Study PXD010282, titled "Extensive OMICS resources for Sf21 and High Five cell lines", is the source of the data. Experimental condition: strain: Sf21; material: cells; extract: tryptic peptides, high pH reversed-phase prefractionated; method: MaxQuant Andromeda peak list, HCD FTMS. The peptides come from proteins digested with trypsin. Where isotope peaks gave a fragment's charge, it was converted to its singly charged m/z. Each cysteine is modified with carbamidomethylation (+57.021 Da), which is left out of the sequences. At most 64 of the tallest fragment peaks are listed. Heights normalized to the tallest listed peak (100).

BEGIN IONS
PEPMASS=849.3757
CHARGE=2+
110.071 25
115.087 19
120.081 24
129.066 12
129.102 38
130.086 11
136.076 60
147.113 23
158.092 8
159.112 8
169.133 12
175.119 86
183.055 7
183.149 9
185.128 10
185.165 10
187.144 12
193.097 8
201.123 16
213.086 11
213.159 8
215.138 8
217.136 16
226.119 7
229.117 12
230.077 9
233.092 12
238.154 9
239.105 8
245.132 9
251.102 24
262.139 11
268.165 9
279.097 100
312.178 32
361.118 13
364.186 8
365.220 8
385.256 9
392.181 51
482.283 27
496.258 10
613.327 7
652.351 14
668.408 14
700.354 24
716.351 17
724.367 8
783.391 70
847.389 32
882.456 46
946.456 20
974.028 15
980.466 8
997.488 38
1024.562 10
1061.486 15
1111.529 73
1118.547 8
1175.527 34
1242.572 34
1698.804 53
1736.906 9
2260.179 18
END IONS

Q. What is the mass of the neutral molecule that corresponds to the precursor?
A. Taking the proton mass 1.00728 off the m/z and then multiplying by 2 gives 1696.737 Da.

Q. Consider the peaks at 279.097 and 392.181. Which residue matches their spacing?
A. The separation is 113.084, consistent with leucine or isoleucine (L/I) at residue mass 113.084.

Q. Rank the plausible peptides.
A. YDLMNDVM(ox)SMGIHR
Confidence: fairly high, 95%
Alternatives: YDLMNDVMSM(ox)GIHR, very low, 5%

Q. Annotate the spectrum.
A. y1 at 175.119, y2 at 312.178, y4 at 482.283, y5 at 613.327, y6 at 700.354, y7 at 847.389, y8 at 946.456, y9 at 1061.486, y10 at 1175.527, b2 at 279.097, b3 at 392.181, y1-NH3 at 158.092, y7-CH4SO at 783.391, y8-CH4SO at 882.456, y9-CH4SO at 997.488, y10-CH4SO at 1111.529, y11-CH4SO at 1242.572, a2 at 251.102, a3 at 364.186, DL-CO internal at 201.123, LM-CO internal at 217.136, DL internal at 229.117, ND internal at 230.077, LM internal at 245.132, MND internal at 361.118, immonium H at 110.071, immonium Y at 136.076

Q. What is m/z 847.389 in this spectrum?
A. Assignment for m/z 847.389: y7, i.e. the last 7 residues (MSMGIHR), charge 1+.

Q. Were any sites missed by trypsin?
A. Missed cleavages: none.

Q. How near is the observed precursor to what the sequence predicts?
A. Computed m/z 849.3758, giving -0.2 ppm error.